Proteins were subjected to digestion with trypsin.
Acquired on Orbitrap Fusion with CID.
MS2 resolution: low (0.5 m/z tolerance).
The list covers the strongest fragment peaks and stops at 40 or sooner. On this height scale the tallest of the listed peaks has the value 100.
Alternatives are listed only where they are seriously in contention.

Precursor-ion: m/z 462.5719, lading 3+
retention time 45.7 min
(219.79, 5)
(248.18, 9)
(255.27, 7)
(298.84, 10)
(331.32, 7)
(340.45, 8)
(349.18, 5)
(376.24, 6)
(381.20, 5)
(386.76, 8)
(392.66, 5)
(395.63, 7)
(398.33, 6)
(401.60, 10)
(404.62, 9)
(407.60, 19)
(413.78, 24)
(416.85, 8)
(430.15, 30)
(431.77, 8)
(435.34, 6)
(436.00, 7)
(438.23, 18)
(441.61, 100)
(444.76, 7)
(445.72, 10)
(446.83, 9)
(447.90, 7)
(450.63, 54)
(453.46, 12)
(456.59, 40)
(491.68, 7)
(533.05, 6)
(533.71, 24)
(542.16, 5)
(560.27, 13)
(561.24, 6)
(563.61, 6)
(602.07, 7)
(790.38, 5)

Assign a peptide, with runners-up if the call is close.
1) [+229.1629]-AHASTEGVTHF | 98%

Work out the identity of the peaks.
y5 560.27; y7 790.38; y7 2+ 395.63; b2 438.23; b2 2+ 219.79; b3 2+ 255.27; b4 2+ 298.84; b5 2+ 349.18; b6 2+ 413.78; b8 2+ 491.68; b10 3+ 407.60; y7-H2O 2+ 386.76; y8-H2O 2+ 430.15; p-H2O 3+ 456.59; y5 isotope 561.24

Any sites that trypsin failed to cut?
None present.

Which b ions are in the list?
b2, b3, b4, b5, b6, b8 and b10.

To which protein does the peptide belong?
Phosphoglycerate kinase (PGK, A0SNX2), residues 152 to 162.

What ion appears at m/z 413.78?
At m/z 413.78 the ion is b6 2+, which denotes the first 6 residues (AHASTE), charge 2+.